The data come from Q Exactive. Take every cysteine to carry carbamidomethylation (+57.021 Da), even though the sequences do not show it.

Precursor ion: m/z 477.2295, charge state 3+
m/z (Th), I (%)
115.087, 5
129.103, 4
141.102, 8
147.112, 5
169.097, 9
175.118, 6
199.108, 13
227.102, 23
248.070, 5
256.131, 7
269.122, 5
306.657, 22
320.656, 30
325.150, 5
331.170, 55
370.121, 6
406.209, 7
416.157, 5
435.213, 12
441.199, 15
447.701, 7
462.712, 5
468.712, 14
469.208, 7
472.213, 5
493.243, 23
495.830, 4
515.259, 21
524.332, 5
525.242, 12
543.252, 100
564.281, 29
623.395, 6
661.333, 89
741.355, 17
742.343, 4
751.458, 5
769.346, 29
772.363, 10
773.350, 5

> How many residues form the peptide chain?
Residues: 13.

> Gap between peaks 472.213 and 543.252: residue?
For a gap of 71.039, the match is alanine (A), with residue mass 71.037.

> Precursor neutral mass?
Taking the proton mass 1.00728 off the m/z and then multiplying by 3 gives 1428.667 Da.

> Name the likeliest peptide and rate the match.
EREGAPEPASCVK
Reliability: 0.99

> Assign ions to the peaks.
| m/z | ion |
|---|---|
| 147.11 | y1 |
| 406.21 | y3 |
| 493.24 | y4 |
| 564.28 | y5 |
| 661.33 | y6 |
| 331.17 | y6²⁺ |
| 472.21 | b4 |
| 543.25 | b5 |
| 320.66 | b6²⁺ |
| 769.35 | b7 |
| 129.10 | y1-H2O |
| 772.36 | y7-H2O |
| 773.35 | y7-NH3 |
| 435.21 | y8-H2O²⁺ |
| 269.12 | b2-NH3 |
| 525.24 | b5-H2O |
| 515.26 | a5 |
| 741.36 | a7 |
| 141.10 | int. AP-CO |
| 169.10 | int. AP |
| 199.11 | int. PE-CO |
| 227.10 | int. PE |
| 248.07 | int. SC |
| 256.13 | int. PAS |
| 416.16 | int. PASC |

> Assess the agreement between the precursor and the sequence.
Theoretical m/z 477.2295; mass error 0.0 ppm.

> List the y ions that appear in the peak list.
y1, y3, y4, y5 and y6.

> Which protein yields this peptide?
Condensin-2 complex subunit H2 (NCAPH2, Q6IBW4), residues 299 to 311.

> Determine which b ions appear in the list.
b4, b5, b6 and b7.